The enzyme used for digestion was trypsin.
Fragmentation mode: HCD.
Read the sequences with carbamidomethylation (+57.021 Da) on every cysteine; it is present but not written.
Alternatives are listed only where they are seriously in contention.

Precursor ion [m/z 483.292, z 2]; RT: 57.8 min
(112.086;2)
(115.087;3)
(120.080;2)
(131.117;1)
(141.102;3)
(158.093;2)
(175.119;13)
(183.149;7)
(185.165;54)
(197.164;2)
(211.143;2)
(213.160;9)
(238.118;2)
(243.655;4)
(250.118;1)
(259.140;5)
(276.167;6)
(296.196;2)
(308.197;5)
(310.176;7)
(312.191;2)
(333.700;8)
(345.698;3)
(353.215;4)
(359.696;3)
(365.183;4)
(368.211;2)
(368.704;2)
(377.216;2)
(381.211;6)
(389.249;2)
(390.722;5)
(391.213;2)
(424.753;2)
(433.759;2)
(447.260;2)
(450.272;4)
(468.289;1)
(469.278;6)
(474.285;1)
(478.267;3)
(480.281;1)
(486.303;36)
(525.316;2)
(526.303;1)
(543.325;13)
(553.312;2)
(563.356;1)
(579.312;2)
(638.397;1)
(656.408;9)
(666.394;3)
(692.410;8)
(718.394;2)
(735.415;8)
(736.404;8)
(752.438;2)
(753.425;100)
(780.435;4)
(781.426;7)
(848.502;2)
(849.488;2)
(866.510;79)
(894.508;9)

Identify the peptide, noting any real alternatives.
VLD(-h2o)LGPITR
Estimated confidence: fairly confident, 90%
Also possible: none

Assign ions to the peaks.
112.09 imm R-NH3; 158.09 y1-NH3; 175.12 y1; 183.15 internal-PI-CO; 185.17 a2; 211.14 internal-PI; 213.16 b2; 243.66 y4 2+; 259.14 y2-NH3; 276.17 y2; 310.18 b3; 312.19 internal-PIT; 365.18 internal-D(-h2o)LGP; 368.21 y7-H2O 2+; 368.70 y7-NH3 2+; 377.22 y7 2+; 381.21 internal-LD(-h2o)LG; 389.25 y3; 424.75 y8-H2O 2+; 433.76 y8 2+; 468.29 y4-H2O; 469.28 y4-NH3; 474.29 prec-H2O 2+; 480.28 b5; 486.30 y4; 525.32 y5-H2O; 526.30 y5-NH3; 543.33 y5; 638.40 y6-H2O; 656.41 y6; 735.42 y7-H2O; 736.40 y7-NH3; 753.43 y7; 848.50 y8-H2O; 849.49 y8-NH3; 866.51 y8